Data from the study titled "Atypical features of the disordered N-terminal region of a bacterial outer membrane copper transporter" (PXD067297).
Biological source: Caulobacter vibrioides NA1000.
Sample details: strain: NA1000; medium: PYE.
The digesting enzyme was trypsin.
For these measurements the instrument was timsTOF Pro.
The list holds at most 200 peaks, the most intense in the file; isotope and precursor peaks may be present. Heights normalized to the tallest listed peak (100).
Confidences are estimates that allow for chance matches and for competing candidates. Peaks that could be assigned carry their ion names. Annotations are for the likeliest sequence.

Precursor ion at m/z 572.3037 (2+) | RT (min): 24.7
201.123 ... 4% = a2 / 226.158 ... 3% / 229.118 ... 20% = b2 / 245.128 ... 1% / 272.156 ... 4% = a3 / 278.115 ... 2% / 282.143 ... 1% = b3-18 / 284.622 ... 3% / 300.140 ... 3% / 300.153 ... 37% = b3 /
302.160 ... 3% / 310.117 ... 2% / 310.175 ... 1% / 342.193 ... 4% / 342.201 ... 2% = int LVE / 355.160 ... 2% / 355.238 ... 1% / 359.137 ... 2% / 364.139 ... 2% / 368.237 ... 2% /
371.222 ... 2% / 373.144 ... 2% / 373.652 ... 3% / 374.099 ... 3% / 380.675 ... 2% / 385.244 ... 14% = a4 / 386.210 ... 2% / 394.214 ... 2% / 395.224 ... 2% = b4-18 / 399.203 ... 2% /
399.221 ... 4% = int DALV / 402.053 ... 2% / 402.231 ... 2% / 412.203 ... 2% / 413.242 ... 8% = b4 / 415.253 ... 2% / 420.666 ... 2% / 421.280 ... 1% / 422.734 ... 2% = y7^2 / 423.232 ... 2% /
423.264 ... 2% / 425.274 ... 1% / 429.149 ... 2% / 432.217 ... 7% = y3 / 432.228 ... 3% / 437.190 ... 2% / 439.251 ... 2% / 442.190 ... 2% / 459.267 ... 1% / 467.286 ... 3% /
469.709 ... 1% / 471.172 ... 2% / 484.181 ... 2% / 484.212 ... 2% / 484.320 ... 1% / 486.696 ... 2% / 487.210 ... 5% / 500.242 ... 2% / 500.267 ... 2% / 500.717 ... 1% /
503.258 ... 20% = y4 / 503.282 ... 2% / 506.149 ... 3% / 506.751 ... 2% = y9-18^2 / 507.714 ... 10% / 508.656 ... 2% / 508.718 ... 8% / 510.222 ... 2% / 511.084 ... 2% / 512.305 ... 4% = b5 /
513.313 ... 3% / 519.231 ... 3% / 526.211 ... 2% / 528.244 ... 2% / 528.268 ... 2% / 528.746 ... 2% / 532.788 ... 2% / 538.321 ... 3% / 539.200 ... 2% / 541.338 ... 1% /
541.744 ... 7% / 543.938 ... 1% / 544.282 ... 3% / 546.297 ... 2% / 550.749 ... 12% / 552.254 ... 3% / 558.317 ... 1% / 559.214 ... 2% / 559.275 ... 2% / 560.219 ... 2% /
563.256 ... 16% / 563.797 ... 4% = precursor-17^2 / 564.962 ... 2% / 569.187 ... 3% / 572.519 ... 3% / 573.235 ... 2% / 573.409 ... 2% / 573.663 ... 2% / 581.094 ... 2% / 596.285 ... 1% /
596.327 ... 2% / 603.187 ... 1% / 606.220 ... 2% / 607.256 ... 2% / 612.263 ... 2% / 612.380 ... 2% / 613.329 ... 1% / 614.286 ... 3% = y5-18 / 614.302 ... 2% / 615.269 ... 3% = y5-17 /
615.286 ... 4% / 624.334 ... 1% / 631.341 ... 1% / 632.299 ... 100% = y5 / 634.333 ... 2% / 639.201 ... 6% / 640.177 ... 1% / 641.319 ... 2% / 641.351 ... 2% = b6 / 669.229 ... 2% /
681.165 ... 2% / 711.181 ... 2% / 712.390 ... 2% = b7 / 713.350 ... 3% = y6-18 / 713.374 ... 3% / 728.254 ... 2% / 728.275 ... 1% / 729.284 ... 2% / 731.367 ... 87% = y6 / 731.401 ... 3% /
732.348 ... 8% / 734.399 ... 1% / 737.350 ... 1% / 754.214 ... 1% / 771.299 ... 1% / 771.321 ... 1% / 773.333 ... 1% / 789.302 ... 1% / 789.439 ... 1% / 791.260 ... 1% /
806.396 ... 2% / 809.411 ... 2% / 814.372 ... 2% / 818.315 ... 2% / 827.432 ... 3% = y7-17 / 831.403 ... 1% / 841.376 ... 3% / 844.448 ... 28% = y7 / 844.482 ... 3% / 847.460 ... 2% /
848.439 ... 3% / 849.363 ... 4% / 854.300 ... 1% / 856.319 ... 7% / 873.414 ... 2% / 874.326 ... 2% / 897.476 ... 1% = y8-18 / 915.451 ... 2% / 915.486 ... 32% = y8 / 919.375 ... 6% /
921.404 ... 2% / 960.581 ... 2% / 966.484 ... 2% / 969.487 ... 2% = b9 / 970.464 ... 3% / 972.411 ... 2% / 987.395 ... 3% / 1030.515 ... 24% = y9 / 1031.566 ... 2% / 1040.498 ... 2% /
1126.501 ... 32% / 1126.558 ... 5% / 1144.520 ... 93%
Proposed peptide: IDALVEAQER [very strong]
Modified residues: none
Chemical formula: C48H82N14O18
Monoisotopic mass: 1142.5932 Da
Cleavages seen: 8 of 9
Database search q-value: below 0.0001